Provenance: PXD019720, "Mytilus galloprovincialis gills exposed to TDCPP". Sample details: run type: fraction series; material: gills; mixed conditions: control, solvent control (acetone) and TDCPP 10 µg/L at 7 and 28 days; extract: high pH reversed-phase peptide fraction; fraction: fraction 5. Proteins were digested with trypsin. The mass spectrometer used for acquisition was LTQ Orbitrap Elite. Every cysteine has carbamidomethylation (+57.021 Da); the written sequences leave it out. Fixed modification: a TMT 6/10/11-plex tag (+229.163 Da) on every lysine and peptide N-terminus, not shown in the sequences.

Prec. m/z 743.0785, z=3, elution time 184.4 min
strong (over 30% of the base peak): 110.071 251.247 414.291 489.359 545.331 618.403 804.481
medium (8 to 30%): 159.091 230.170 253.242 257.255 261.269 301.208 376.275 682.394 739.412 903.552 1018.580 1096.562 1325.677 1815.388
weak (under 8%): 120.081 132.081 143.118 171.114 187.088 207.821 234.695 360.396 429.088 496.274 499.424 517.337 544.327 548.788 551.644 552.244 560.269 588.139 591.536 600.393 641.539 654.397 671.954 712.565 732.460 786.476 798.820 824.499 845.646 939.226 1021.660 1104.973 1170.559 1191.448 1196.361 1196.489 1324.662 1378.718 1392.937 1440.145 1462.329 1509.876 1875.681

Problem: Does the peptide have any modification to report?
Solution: No, none to report.

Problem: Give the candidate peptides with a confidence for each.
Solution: ALMHGIEDIDVWELK (almost certain)

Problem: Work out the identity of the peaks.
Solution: imm H 110.071 | internal GI-CO 143.118 | imm W 159.091 | internal GI 171.114 | whole tag 230.170 | b1+ 301.208 | y1+ 376.275 | b2+ 414.291 | y2+ 489.359 | a3+ 517.337 | b3+ 545.331 | b8++ 548.788 | y3-H2O+ 600.393 | y3+ 618.403 | a4+ 654.397 | b4+ 682.394 | b5+ 739.412 | y4-H2O+ 786.476 | y4+ 804.481 | y5+ 903.552 | y6+ 1018.580 | b8+ 1096.562 | b10+ 1324.662

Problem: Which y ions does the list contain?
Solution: y1, y2, y3, y4, y5 and y6.

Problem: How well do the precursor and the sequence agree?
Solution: By calculation the m/z is 743.0781, which means an error of +0.6 ppm.

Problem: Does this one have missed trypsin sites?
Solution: No missed sites.

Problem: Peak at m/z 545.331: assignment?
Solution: Ion b3+ is the peak at m/z 545.331: the first 3 residues (ALM), charge 1+.